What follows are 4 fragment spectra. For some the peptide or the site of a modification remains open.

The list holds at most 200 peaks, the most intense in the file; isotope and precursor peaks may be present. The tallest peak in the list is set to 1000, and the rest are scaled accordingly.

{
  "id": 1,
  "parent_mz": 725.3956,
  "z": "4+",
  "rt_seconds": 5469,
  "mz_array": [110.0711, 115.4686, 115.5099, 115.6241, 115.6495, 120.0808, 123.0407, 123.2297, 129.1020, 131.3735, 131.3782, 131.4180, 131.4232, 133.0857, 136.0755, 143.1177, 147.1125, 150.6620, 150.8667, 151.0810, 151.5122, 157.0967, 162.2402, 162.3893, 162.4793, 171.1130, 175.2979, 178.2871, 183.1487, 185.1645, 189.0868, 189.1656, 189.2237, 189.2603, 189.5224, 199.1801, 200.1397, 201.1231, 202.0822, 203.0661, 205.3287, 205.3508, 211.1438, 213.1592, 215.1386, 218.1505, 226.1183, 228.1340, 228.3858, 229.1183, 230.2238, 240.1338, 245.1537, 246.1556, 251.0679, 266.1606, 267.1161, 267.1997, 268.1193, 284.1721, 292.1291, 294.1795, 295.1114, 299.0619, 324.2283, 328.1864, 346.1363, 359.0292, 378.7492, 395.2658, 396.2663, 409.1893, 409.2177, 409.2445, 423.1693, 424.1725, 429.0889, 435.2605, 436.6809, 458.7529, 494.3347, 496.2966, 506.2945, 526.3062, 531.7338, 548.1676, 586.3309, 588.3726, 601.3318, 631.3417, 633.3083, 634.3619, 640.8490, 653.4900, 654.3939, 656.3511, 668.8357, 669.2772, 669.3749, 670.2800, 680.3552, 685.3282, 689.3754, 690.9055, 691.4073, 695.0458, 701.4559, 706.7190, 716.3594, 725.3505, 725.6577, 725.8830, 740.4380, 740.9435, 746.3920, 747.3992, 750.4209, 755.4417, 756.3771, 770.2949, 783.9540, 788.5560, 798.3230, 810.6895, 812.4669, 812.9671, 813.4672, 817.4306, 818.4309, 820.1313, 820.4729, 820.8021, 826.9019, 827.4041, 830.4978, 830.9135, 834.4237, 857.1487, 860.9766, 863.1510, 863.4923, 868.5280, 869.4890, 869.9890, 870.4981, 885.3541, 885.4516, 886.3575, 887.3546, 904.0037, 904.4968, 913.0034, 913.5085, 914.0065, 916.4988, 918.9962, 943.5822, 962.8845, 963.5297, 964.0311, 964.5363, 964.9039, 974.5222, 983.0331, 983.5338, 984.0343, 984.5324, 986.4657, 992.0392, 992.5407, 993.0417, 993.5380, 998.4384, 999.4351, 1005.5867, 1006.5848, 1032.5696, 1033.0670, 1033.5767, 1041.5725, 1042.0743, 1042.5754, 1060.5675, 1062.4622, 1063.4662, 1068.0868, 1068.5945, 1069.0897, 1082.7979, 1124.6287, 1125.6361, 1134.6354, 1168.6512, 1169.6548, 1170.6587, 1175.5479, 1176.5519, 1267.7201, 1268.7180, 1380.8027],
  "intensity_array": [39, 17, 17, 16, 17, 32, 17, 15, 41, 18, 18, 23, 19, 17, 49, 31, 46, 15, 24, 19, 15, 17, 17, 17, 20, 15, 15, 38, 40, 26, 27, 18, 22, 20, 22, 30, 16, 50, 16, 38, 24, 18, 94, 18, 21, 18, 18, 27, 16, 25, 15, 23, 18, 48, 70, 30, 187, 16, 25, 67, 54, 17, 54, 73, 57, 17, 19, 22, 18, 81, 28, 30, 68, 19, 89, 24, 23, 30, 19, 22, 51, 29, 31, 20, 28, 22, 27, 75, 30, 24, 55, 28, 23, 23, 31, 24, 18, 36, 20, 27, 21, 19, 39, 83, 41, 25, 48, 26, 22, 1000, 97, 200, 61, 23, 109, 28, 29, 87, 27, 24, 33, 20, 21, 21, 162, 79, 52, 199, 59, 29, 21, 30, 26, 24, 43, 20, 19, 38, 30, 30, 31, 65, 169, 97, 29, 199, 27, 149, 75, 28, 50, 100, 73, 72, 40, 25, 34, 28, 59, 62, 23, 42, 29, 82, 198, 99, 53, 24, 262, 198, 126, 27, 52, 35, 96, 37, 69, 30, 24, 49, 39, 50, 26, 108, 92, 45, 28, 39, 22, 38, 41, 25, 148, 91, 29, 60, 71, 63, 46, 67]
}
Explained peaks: 147.1125 y1 | 284.1721 y2 | 654.3939 y6 | 755.4417 y7 | 868.5280 y8 | 1005.5867 y9 | 1168.6512 y10 | 1267.7201 y11 | 634.3619 y11 2+ | 1380.8027 y12 | 690.9055 y12 2+ | 740.4380 y13 2+ | 783.9540 y14 2+ | 812.4669 y15 2+ | 869.4890 y16 2+ | 913.0034 y17 2+ | 963.5297 y18 2+ | 992.0392 y19 2+ | 1041.5725 y20 2+ | 295.1114 b2 | 423.1693 b3 | 633.3083 b5 | 746.3920 b6 | 817.4306 b7 | 916.4988 b8 | 129.1020 y1-H2O | 266.1606 y2-H2O | 860.9766 y16-NH3 2+ | 904.0037 y17-H2O 2+ | 904.4968 y17-NH3 2+ | 983.0331 y19-H2O 2+ | 983.5338 y19-NH3 2+ | 1032.5696 y20-H2O 2+ | 1068.0868 y21-H2O 2+ | 1124.6287 y22-H2O 2+ | 267.1161 a2 | 143.1177 internal AV-CO | 157.0967 internal VG | 171.1130 internal AV | 183.1487 internal PL-CO | 185.1645 internal VL-CO | 189.0868 internal TS | 202.0822 internal SN | 211.1438 internal PL | 213.1592 internal VL | 215.1386 internal LT | 226.1183 internal QP | 228.1340 internal AVG | 292.1291 internal YQ | 324.2283 internal PLL | 346.1363 internal SNGS | 395.2658 internal PLLA | 494.3347 internal PLLAV | 110.0711 immonium H | 136.0755 immonium Y | 268.1193 a2 isotope | 396.2663 internal PLLA isotope | 424.1725 b3 isotope | 691.4073 y12 2+ isotope | 740.9435 y13 2+ isotope | 747.3992 b6 isotope | 812.9671 y15 2+ isotope | 813.4672 y15 2+ 2nd isotope | 818.4309 b7 isotope | 869.9890 y16 2+ isotope | 870.4981 y16 2+ 2nd isotope | 913.5085 y17 2+ isotope | 914.0065 y17 2+ 2nd isotope | 964.0311 y18 2+ isotope | 964.5363 y18 2+ 2nd isotope | 984.0343 y19-NH3 2+ isotope | 984.5324 y19-NH3 2+ 2nd isotope | 992.5407 y19 2+ isotope | 993.0417 y19 2+ 2nd isotope | 993.5380 y19 2+ 3rd isotope | 1006.5848 y9 isotope | 1033.0670 y20-H2O 2+ isotope | 1033.5767 y20-H2O 2+ 2nd isotope | 1042.0743 y20 2+ isotope | 1042.5754 y20 2+ 2nd isotope | 1068.5945 y21-H2O 2+ isotope | 1069.0897 y21-H2O 2+ 2nd isotope | 1169.6548 y10 isotope | 1170.6587 y10 2nd isotope | 1268.7180 y11 isotope
Plausible peptides:
1. MYQPLLAVGTSNGSVLVYHLTSGLLHK (very high)
Mods: none; Theoretical neutral mass: 2897.5473 Da; Error: +2.1 ppm; Intensity explained: 52%

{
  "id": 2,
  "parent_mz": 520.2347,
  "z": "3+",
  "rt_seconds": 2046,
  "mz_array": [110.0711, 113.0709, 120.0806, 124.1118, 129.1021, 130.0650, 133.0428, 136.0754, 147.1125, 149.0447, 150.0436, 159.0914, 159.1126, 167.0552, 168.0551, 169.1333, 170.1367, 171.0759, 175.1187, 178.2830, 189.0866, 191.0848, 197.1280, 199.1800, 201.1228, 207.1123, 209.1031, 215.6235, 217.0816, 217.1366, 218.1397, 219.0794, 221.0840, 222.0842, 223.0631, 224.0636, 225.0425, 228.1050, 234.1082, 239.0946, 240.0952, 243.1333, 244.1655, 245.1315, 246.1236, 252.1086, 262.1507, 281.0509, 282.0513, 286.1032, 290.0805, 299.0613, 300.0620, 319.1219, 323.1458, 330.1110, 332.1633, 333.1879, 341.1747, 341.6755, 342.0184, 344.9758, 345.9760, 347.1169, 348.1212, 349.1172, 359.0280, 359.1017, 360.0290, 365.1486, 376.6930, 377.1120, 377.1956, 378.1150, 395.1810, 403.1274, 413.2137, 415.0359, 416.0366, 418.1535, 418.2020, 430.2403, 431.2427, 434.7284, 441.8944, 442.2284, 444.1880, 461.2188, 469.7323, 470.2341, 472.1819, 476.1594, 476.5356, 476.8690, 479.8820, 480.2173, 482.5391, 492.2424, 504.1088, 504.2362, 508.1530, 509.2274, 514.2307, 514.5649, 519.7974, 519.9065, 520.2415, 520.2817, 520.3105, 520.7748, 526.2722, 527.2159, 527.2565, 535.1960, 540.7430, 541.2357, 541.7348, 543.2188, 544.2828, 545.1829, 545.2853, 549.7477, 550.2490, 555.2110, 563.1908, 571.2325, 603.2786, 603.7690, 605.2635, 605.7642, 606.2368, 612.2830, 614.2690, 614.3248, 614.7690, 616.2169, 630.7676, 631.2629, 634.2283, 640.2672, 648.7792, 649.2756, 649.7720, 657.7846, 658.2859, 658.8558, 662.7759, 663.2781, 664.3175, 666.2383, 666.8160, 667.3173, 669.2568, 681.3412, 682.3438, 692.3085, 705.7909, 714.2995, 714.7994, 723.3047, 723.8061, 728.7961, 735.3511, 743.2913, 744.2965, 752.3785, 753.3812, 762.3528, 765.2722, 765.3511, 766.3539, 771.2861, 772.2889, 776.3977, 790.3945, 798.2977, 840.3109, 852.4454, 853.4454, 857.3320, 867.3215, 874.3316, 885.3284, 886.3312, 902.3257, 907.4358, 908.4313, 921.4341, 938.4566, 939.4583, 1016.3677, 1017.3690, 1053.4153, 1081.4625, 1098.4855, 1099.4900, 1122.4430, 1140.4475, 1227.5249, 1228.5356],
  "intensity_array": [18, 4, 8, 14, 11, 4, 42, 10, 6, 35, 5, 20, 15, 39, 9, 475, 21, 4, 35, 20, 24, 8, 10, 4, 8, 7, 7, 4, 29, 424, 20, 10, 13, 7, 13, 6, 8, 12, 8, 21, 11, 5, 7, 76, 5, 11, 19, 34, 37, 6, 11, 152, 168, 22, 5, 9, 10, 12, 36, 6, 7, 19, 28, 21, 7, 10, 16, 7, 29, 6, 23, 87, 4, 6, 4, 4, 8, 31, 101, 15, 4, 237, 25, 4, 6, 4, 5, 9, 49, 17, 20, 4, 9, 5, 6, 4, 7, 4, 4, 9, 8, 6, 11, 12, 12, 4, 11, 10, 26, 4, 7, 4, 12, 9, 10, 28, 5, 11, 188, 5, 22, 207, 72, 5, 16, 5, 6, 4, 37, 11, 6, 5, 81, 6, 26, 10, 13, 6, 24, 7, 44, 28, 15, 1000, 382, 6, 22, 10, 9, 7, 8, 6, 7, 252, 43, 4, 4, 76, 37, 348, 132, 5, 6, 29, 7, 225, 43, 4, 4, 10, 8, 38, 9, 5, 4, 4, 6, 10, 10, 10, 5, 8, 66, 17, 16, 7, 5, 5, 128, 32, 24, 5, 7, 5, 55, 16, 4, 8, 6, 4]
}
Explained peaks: 175.1187 y1 | 262.1507 y2 | 333.1879 y3 | 430.2403 y4 | 215.6235 y4 2+ | 544.2828 y5 | 681.3412 y6 | 341.1747 y6 2+ | 752.3785 y7 | 376.6930 y7 2+ | 938.4566 y8 | 469.7323 y8 2+ | 1098.4855 y9 | 549.7477 y9 2+ | 1227.5249 y10 | 614.2690 y10 2+ | 657.7846 y11 2+ | 723.3047 y12 2+ | 482.5391 y12 3+ | 245.1315 b2 | 332.1633 b3 | 413.2137 y4-NH3 | 207.1123 y4-NH3 2+ | 526.2722 y5-H2O | 527.2565 y5-NH3 | 664.3175 y6-NH3 | 735.3511 y7-NH3 | 921.4341 y8-NH3 | 461.2188 y8-NH3 2+ | 1081.4625 y9-NH3 | 540.7430 y9-H2O 2+ | 541.2357 y9-NH3 2+ | 605.2635 y10-H2O 2+ | 648.7792 y11-H2O 2+ | 714.2995 y12-H2O 2+ | 640.2672 b11-H2O 2+ | 217.1366 a2 | 514.2307 precursor-H2O 3+ | 189.0866 internal SE-CO | 191.0848 internal MS-CO | 209.1031 internal AH | 217.0816 internal SE | 219.0794 internal MS | 252.1086 internal HN | 290.0805 internal EC(cam) | 319.1219 internal C(cam)W-CO | 323.1458 internal AHN | 330.1110 internal MSE-H2O | 347.1169 internal C(cam)W | 348.1212 internal MSE | 359.1017 internal SEC(cam)-H2O | 377.1120 internal SEC(cam) | 395.1810 internal WAH | 418.1535 internal C(cam)WA | 476.1594 internal EC(cam)W | 508.1530 internal MSEC(cam) | 509.2274 internal WAHN | 555.2110 internal C(cam)WAH | 563.1908 internal SEC(cam)W | 110.0711 immonium H | 133.0428 immonium C(cam) | 159.0914 immonium W | 218.1397 a2 isotope | 341.6755 y6 2+ isotope | 377.1956 y7 2+ isotope | 378.1150 internal SEC(cam) isotope | 431.2427 y4 isotope | 470.2341 y8 2+ isotope | 514.5649 precursor-H2O 3+ isotope | 541.7348 y9-NH3 2+ isotope | 545.2853 y5 isotope | 550.2490 y9 2+ isotope | 605.7642 y10-H2O 2+ isotope | 614.7690 y10 2+ isotope | 649.2756 y11-H2O 2+ isotope | 649.7720 y11-H2O 2+ 2nd isotope | 658.2859 y11 2+ isotope | 682.3438 y6 isotope | 714.7994 y12-H2O 2+ isotope | 723.8061 y12 2+ isotope | 753.3812 y7 isotope | 939.4583 y8 isotope | 1099.4900 y9 isotope | 1228.5356 y10 isotope
Plausible peptides:
1. LMSEC(cam)WAHNPASR (very high)
Mods: carbamidomethylation on C5; Theoretical neutral mass: 1557.6817 Da; Error: +0.4 ppm; Intensity explained: 70%

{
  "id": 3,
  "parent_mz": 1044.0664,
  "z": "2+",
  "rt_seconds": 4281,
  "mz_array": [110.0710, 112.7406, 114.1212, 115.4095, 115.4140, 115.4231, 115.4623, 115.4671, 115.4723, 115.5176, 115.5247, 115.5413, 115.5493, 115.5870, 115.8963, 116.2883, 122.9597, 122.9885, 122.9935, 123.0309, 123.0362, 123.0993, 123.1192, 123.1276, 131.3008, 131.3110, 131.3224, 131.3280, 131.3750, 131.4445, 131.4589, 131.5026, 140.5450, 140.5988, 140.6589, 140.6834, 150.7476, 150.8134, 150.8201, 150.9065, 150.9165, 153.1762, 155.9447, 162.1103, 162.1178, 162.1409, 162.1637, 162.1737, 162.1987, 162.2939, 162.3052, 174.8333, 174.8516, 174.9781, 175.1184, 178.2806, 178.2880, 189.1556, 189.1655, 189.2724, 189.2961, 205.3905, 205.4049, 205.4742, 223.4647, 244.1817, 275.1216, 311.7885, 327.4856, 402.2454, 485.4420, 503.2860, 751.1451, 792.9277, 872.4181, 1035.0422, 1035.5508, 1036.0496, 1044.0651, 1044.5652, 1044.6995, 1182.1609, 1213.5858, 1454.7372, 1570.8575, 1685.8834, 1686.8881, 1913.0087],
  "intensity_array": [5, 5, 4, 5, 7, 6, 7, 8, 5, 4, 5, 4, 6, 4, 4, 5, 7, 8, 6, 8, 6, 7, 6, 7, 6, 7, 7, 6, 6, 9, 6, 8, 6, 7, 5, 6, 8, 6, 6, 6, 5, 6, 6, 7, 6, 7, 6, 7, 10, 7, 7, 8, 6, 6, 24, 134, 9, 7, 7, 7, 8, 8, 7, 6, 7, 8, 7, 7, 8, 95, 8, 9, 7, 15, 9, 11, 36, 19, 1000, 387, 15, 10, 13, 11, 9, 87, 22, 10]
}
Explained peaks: 175.1184 y1 | 402.2454 y4 | 792.9277 y14 2+ | 503.2860 b4 | 1570.8575 b13 | 1685.8834 b14 | 1913.0087 b17 | 1213.5858 y11-NH3 | 1454.7372 y13-NH3 | 1035.5508 precursor-NH3 2+ | 1044.0651 precursor 2+ | 1036.0496 precursor-NH3 2+ isotope | 1044.5652 precursor 2+ isotope | 1686.8881 b14 isotope
Plausible peptides:
1. FLLELQISNNRLEDAGVR (low)

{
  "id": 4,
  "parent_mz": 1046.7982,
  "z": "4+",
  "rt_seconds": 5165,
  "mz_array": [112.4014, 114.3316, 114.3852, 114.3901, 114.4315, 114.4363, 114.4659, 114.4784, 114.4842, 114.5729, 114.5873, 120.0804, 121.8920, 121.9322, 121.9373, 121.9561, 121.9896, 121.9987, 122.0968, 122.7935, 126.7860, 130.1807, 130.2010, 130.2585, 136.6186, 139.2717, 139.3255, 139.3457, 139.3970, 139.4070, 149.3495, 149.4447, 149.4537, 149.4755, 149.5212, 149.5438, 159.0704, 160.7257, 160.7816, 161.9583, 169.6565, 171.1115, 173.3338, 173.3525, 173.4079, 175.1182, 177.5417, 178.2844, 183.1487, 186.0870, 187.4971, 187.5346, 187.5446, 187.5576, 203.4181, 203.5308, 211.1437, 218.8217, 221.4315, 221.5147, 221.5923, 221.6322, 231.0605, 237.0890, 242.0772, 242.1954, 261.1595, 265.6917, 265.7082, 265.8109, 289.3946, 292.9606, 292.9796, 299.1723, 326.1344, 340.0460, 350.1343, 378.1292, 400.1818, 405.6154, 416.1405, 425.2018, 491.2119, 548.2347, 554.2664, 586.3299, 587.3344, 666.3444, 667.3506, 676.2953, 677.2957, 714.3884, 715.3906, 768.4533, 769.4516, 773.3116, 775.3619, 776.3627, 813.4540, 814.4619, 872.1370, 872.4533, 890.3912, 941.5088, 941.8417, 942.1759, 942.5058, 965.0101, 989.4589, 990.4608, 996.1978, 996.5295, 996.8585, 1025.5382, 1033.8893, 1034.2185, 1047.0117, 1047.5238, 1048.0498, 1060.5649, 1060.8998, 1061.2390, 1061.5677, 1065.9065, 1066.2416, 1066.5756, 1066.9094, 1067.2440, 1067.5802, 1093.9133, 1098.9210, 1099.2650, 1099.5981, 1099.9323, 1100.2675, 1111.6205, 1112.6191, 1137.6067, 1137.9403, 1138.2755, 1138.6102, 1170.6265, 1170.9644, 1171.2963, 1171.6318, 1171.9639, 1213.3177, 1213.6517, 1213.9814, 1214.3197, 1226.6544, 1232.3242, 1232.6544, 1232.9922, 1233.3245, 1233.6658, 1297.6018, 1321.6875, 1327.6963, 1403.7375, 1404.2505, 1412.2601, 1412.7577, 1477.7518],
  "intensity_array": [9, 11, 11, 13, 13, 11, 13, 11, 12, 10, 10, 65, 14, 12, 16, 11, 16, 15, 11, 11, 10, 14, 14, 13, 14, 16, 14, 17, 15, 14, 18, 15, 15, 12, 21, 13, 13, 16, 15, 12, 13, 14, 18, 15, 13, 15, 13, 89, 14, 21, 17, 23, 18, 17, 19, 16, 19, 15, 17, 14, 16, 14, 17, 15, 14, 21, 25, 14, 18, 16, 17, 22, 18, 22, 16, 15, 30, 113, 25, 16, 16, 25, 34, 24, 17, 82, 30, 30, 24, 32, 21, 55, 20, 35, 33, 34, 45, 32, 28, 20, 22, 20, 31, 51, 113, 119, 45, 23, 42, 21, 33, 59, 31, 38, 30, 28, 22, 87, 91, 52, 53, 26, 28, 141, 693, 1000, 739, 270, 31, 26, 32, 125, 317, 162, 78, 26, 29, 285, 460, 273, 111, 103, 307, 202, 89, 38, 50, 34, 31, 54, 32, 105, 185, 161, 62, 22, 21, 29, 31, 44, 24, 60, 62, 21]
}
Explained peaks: 175.1182 y1 | 768.4533 y6 | 941.5088 y23 3+ | 1065.9065 y26 3+ | 1098.9210 y27 3+ | 231.0605 b2 | 378.1292 b3 | 491.2119 b4 | 548.2347 b5 | 676.2953 b6 | 775.3619 b7 | 890.3912 b8 | 989.4589 b9 | 350.1343 a3 | 120.0804 immonium F | 677.2957 b6 isotope | 769.4516 y6 isotope | 776.3627 b7 isotope | 941.8417 y23 3+ isotope | 942.1759 y23 3+ 2nd isotope | 942.5058 y23 3+ 3rd isotope | 990.4608 b9 isotope
Plausible peptides:
1. DDFLGQVDVPLYPLPTENPRLERPYTFKDFVLHPR (high)
Mods: none; Theoretical neutral mass: 4183.1531 Da; Error: +2.5 ppm; Intensity explained: 11%

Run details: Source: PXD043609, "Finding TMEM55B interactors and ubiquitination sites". Sample from Homo sapiens. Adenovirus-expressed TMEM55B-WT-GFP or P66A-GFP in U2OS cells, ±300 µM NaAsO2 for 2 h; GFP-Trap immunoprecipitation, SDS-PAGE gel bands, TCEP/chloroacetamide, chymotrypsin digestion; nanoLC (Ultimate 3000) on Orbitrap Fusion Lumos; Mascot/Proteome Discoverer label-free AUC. Recorded for this sample: strain: U2OS; material: cells; genotype: overexpression of TMEM55B-GFP; extract: GFP immunoprecipitation, gel bands. The mass spectrometer used was Orbitrap Fusion Lumos, with HCD as the fragmentation method.